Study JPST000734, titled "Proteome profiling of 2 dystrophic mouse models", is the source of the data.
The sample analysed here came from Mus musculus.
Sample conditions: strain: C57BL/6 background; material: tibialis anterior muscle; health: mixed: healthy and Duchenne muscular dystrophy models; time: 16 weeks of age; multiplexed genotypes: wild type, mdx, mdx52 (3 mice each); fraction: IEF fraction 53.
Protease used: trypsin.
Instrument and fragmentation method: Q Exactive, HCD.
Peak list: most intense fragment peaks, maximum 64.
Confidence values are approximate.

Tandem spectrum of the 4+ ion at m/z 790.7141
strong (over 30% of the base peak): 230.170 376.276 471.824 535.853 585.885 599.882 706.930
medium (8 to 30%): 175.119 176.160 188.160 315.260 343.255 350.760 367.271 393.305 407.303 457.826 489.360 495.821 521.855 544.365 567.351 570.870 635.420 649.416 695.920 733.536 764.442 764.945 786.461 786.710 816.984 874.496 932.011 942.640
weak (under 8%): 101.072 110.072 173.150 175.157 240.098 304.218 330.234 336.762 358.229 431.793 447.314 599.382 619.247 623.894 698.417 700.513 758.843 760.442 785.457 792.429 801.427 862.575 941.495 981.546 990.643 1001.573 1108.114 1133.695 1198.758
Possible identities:
1) [+229.1629]-IK[+229.1629]LEQQVDDLEGSLE[+14.0157]QEK[+229.1629]K[+229.1629] - 90%
PTMs: a TMT 6/10/11-plex tag on the N-terminus, a TMT 6/10/11-plex tag on K2, methylation on E15, a TMT 6/10/11-plex tag on K18 and a TMT 6/10/11-plex tag on K19
Calculated monoisotopic mass: 3158.8210 Da
Bonds covered: 17 of 18
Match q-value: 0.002
Neutral mass: 3158.827 Da
Stretches of unproven order: G12-S13
Fragment annotation:
imm. Q	101.072
tag ion	230.170
a1	315.260
b1	343.255
b2 2+	350.760
y2 2+	367.271
y1	376.276
b3 2+	407.303
y3 2+	431.793
b4 2+	471.824
y4 2+	495.821
b5 2+	535.853
y5 2+	567.351
b6 2+	599.882
y6 2+	623.894
b7 2+	649.416
y8 2+	695.920
b8-NH3 2+	698.417
b2	700.513
b8 2+	706.930
y2	733.536
y9 2+	760.442
b9 2+	764.442
b9 2+ 13C	764.945
precursor-NH3 4+	786.461
precursor-NH3 4+ 13C	786.710
y10 2+	816.984
y3	862.575
y11 2+	874.496
y12 2+	932.011
b4	942.640
y13 2+	981.546
y4	990.643
y5	1133.695
b6	1198.758